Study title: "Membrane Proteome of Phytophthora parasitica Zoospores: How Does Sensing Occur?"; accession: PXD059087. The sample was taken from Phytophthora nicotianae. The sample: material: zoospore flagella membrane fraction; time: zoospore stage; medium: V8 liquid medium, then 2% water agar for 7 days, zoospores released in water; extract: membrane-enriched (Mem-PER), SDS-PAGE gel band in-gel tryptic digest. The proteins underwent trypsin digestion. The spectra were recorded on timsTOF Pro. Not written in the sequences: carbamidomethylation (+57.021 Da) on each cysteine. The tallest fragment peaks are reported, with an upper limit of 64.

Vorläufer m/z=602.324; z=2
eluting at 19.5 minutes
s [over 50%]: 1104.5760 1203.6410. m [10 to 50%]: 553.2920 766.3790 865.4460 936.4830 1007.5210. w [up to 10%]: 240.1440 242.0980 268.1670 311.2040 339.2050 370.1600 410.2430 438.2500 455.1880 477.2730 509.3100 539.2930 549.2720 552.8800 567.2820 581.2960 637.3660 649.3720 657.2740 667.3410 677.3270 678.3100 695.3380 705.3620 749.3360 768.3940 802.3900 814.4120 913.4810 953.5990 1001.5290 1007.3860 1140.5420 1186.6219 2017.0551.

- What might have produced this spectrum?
    VPAAVAQEFSGK 99%

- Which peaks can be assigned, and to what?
  b(3) = 268.1670, b(4) = 339.2050, internal PAAVA = 410.2430, b(6) = 509.3100, y(5)-H2O = 549.2720, y(5) = 567.2820, b(7) = 637.3660, y(6)-H2O = 677.3270, y(6)-NH3 = 678.3100, y(6) = 695.3380, y(7) = 766.3790, y(8) = 865.4460, b(9) = 913.4810, y(9) = 936.4830, y(10) = 1007.5210, y(11) = 1104.5760, p = 1203.6410

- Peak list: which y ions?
  y5, y6, y7, y8, y9, y10 and y11.

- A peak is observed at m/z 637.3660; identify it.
  m/z 637.3660 is assigned as b(7), that is, the first 7 residues (VPAAVAQ), charge 1+.

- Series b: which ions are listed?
  b3, b4, b6, b7 and b9.